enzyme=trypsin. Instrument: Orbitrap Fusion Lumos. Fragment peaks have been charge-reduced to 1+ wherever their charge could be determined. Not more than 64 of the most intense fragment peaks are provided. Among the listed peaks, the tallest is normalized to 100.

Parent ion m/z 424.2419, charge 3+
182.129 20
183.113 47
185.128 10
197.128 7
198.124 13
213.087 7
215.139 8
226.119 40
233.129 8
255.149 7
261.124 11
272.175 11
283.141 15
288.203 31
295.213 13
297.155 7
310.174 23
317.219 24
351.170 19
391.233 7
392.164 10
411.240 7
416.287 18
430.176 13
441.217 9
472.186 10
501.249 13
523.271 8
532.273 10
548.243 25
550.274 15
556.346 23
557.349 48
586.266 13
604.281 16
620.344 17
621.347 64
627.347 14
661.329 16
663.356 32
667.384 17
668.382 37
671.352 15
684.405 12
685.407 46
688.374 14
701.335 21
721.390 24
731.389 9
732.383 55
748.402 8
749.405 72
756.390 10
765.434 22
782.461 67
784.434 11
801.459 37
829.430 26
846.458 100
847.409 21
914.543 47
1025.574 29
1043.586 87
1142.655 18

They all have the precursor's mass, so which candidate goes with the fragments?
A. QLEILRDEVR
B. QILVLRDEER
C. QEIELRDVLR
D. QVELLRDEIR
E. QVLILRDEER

Answer: D, QVELLRDEIR. Matched b and y fragment ions: 1 for A, 1 for B, 2 for C, 7 for D and 2 for E.

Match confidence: very high
Peak annotations: y2 (288.20), y4 (532.27), y5-NH3 (671.35), y5 (688.37), y6-NH3 (784.43), y6 (801.46), y7 (914.54), y8-H2O (1025.57), y8 (1043.59), y9 (1142.66)